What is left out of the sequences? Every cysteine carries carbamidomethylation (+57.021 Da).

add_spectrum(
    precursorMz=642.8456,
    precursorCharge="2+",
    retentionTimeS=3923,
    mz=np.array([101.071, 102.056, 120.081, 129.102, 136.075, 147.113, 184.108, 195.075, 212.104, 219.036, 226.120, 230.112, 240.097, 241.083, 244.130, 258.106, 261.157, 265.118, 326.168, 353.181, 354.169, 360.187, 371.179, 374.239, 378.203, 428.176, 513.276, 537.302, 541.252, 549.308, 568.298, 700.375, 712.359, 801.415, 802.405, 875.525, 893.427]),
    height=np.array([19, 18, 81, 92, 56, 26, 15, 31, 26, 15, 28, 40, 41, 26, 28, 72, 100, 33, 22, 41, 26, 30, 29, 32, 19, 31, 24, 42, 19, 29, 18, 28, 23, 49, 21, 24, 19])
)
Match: QEILTYYINK
Assignment confidence: high, 99%
Could also be: none close
Theoretical neutral mass: 1283.6762 Da | Precursor error: +0.4 ppm | Backbone bonds with an ion: 7 of 9 | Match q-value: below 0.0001 | From protein: Penicillin-binding protein 1A (ponA, Q04707) | Precursor neutral mass: 1283.677 Da | Stretches of unproven order: Q1-E2
Marked peaks: y1 +K 147.113, y2 +N 261.157, y3 +I 374.239, y4 +Y 537.302, y5 +Y 700.375, y6 +T 801.415, b2 +QE 258.106, y1-H2O 129.102, y2-NH3 244.130, b2-H2O 240.097, b2-NH3 241.083, b3-H2O 353.181, b3-NH3 354.169, b5-NH3 568.298, a1 101.071, a2 230.112, int(TY) 265.118, int(LTY) 378.203, imm E 102.056, imm Y 136.075

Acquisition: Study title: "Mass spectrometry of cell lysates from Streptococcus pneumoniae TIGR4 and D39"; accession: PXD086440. The study's record names Streptococcus pneumoniae TIGR4 and Streptococcus pneumoniae D39. Peptides were generated by digestion with trypsin. These spectra were measured on Q Exactive HF.